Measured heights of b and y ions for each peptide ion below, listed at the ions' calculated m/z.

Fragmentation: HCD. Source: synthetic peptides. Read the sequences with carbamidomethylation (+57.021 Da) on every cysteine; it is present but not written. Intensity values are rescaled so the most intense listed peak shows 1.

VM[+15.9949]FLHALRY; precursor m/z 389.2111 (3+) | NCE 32
919.5148  0.080 y7
772.4464  0.380 y6
659.3624  0.930 y5
533.7787  0.100 y8^2+
522.3035  1.000 y4
507.2636  0.020 b4
460.2610  0.100 y7^2+
451.2664  0.280 y3
394.1795  0.050 b3
386.7269  0.160 y6^2+
338.1823  0.100 y2
330.1848  0.590 y5^2+
247.1111  0.090 b2
182.0812  0.080 y1

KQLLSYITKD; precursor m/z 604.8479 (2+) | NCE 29
1080.5935  0.567 y9
952.5350  1.000 y8
947.5560  0.733 b8
846.5084  0.733 b7
839.4509  0.467 y7
733.4243  0.433 b6
726.3668  0.500 y6
639.3348  0.200 y5
570.3610  0.100 b5
538.3292  0.067 b9^2+
483.3289  0.300 b4
476.2715  0.200 y4
474.2816  0.067 b8^2+
370.2449  0.333 b3
363.1874  0.867 y3
262.1397  0.967 y2
257.1608  0.233 b2

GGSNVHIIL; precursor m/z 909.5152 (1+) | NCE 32
778.4206  0.240 b8
665.3365  0.880 b7
552.2525  1.000 b6
495.3289  0.140 y4
415.1936  0.140 b5
316.1252  0.070 b4

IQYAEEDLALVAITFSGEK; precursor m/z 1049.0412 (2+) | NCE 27
1855.9324  0.340 y17
1692.8690  0.260 y16
1621.8319  0.380 y15
1492.7893  0.340 y14
1363.7467  0.310 y13
1135.6357  0.680 y11
1064.5986  0.670 y10
1033.4836  0.180 b9
951.5146  0.580 y9
852.4462  1.000 y8
849.3625  0.190 b7
781.4091  0.290 y7
668.3250  0.460 y6
567.2773  0.140 y5
476.2504  0.200 b4
420.2089  0.170 y4
405.2133  0.380 b3
333.1768  0.160 y3
242.1499  0.890 b2

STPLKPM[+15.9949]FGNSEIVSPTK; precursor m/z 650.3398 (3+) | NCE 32
1422.6934  0.320 y13
1178.6052  0.090 y11
1031.5367  0.140 y10
975.4968  0.040 b9
974.5153  0.090 y9
880.9662  1.000 y16^2+
860.4724  0.160 y8
832.4398  0.180 y15^2+
775.8978  0.410 y14^2+
773.4404  0.180 y7
711.8503  0.380 y13^2+
545.2735  0.030 b10^2+
531.3137  0.400 y5
432.2453  0.430 y4
345.2133  0.460 y3
286.1397  0.050 b3
248.1605  0.050 y2
189.0870  0.520 b2
147.1128  0.130 y1